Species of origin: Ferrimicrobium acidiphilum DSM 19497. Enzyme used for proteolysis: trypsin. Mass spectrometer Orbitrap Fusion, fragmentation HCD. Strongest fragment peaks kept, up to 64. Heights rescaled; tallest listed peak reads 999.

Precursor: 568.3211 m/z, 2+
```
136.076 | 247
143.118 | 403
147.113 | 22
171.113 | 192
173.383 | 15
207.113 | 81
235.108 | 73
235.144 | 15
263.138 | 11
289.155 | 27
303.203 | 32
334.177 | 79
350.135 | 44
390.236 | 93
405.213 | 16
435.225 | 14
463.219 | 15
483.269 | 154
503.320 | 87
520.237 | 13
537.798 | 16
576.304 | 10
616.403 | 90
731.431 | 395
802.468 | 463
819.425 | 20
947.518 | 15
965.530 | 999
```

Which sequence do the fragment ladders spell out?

At charge 2+, a precursor m/z of 568.3211 gives a neutral mass of 1134.628 Da.

y fragments, read from the C-terminus, starting with one water and one proton (19.018):
y1 147.113: +128.095 = K
y 303.203: +156.090 = possibly R, or G + V
y 390.236: +87.033 = S
y 503.320: +113.084 = L/I
y 616.403: +113.083 = L/I
y 731.431: +115.028 = D
y 802.468: +71.037 = A
y 965.530: +163.062 = Y
Between the last y ion and the whole peptide (MH+): 170.10 = possibly A + V, or G + L/I

b series from the N-terminal end, starting value H+ (1.007):
b2 171.113: +170.106 = possibly A + V, or G + L/I
b3 334.177: +163.064 = Y
b4 405.213: +71.036 = A
b5 520.237: +115.024 = D

Result: {170.106}YADLLS{156.090}K, incomplete where a mass is shown. Read L as L or I.

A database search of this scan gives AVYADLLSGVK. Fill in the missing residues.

The gap of 170.106 is AV, calculated 170.106.
The gap of 156.090 is GV, calculated 156.090.
The whole peptide comes to 1134.628 Da, against 1134.628 measured.

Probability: 99%
Marked peaks: {"imm(Y)": 136.076, "a2": 143.118, "y1": 147.113, "b2": 171.113, "internal-YA-CO": 207.113, "internal-YA": 235.108, "internal-VY-CO": 235.144, "internal-VY": 263.138, "y3": 303.203, "b3": 334.177, "internal-YAD": 350.135, "y4": 390.236, "b4": 405.213, "internal-YADL": 463.219, "y9^2": 483.269, "y5": 503.320, "b5": 520.237, "y6": 616.403, "y7": 731.431, "y8": 802.468, "y9-H2O": 947.518, "y9": 965.530}